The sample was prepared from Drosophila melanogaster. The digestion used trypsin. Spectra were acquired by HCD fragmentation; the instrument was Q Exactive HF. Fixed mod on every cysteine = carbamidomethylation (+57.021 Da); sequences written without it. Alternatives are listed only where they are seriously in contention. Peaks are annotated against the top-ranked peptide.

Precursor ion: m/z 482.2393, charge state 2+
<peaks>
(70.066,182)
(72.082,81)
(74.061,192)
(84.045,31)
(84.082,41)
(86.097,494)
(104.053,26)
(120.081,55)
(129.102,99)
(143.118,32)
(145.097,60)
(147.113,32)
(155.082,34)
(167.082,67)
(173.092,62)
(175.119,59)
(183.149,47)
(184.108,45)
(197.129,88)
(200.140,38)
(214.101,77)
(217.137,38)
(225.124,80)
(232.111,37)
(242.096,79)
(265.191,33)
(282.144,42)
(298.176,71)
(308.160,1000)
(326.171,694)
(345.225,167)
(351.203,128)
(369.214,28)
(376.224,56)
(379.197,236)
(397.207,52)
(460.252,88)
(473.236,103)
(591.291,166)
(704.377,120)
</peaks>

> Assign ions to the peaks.
84.045 imm(Q-NH3) | 86.097 imm(L/I) | 104.053 imm(M) | 175.119 y1 | 232.111 a2 | 242.096 b2-H2O | 345.225 y3 | 460.252 y4 | 473.236 prec-H2O++ | 591.291 y5 | 704.377 y6

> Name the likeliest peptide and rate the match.
1. QMIMDGLR	99%

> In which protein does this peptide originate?
Complex I intermediate-associated protein 30, mitochondrial (NdufAF1, Q9VAI1), residues 51 to 58.

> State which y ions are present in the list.
y1, y3, y4, y5 and y6.

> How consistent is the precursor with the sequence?
Using the theoretical m/z of 482.2412, one obtains an error of -3.8 ppm.